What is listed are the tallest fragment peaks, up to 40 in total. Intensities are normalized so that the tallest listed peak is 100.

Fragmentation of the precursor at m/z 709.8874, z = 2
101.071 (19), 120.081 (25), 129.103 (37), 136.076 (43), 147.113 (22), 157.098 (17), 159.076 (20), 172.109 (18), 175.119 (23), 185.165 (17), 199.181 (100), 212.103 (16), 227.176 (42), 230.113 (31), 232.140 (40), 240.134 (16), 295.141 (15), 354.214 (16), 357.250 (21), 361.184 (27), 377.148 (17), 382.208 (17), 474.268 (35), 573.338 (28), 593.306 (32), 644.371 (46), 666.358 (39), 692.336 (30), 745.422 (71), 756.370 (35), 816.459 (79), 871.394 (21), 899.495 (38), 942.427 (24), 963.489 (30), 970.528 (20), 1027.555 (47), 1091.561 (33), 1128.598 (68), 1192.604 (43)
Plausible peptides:
1. LITGAM[Oxidation]ATAVIEGR (confident, 99%)
PTMs: oxidation on M6
Chemical formula: C60H107N17O20S
Calculated mass: 1417.7599 Da
Taxon: Clostridioides difficile
Stretches of unproven order: G4-A5
Fragment assignments:
| m/z | ion |
|---|---|
| 199.181 | a2 |
| 816.459 | y8 |
| 745.422 | y7 |
| 1128.598 | y12-CH4SO |
| 1027.555 | y11-CH4SO |
| 644.371 | y6 |
| 1192.604 | y12 |
| 227.176 | b2 |
| 232.140 | y2 |
| 899.495 | y9-CH4SO |
| 474.268 | y4 |
| 1091.561 | y11 |
| 230.113 | int(TGA) |
| 963.489 | y9 |
| 573.338 | y5 |
| 361.184 | y3 |
| 175.119 | y1 |
| 159.076 | int(TG) |
| 970.528 | y10-CH4SO |
| 377.148 | int(TGAM[Oxidation]) |
| 212.103 | int(TGA-H2O) |

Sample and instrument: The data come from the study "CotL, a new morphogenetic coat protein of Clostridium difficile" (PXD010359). The material is from Clostridioides difficile 630. Experimental condition: strain: 630; material: spores; extract: total spore proteins, urea 8 M. Enzymatic digestion was performed using trypsin. The peptide ions were fragmented by HCD; the mass spectrometer was Q Exactive HF.